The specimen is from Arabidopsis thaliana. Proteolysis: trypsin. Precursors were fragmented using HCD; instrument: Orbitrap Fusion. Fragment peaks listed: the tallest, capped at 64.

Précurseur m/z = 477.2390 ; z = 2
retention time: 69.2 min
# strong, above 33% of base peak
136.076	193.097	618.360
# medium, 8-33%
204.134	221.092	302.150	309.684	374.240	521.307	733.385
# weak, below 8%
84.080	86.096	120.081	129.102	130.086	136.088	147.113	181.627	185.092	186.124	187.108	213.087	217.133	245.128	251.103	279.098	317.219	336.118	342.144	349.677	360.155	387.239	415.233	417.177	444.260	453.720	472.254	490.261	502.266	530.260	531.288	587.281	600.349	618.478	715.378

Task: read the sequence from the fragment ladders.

Precursor record: m/z 477.2390 | charge 2+ | neutral mass 952.463 Da.

Reading from the C-terminal end, the y series starts at water plus a proton (19.018):
y1 147.113: +128.095 = K
y2 204.134: +57.021 = G
y3 317.219: +113.085 = L/I
y4 374.240: +57.021 = G
y5 521.307: +147.067 = F
y6 618.360: +97.053 = P
y7 733.385: +115.025 = D
End of the y ladder to MH+: 220.09 = perhaps G + Y (order unknown)

b-ion ladder, read starting at the N-terminus, from a single proton (1.007):
b2 221.092: +220.085 = perhaps G + Y (order unknown)
b3 336.118: +115.026 = D

Putting the steps together: [220.085]DPFGLGK. This is not a full sequence. Leu and Ile weigh the same, so both are written L.

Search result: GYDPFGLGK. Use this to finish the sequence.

220.085 = GY (calculated 220.085)
The whole peptide comes to 952.465 Da, against 952.463 measured.

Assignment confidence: 99%
Fragment assignments: 147.113 is y1 | 204.134 is y2 | 317.219 is y3 | 374.240 is y4 | 521.307 is y5 | 618.360 is y6 | 309.684 is y6^2 | 733.385 is y7 | 221.092 is b2 | 336.118 is b3 | 129.102 is y1-18 | 130.086 is y1-17 | 186.124 is y2-18 | 187.108 is y2-17 | 715.378 is y7-18 | 193.097 is a2 | 185.092 is internal-DP-28 | 213.087 is internal-DP | 217.133 is internal-PF-28 | 245.128 is internal-PF | 251.103 is internal-YD-28 | 279.098 is internal-YD | 302.150 is internal-PFG | 360.155 is internal-DPF | 415.233 is internal-PFGL | 417.177 is internal-DPFG | 472.254 is internal-PFGLG | 84.080 is imm(K-17) | 86.096 is imm(L/I) | 120.081 is imm(F) | 136.076 is imm(Y)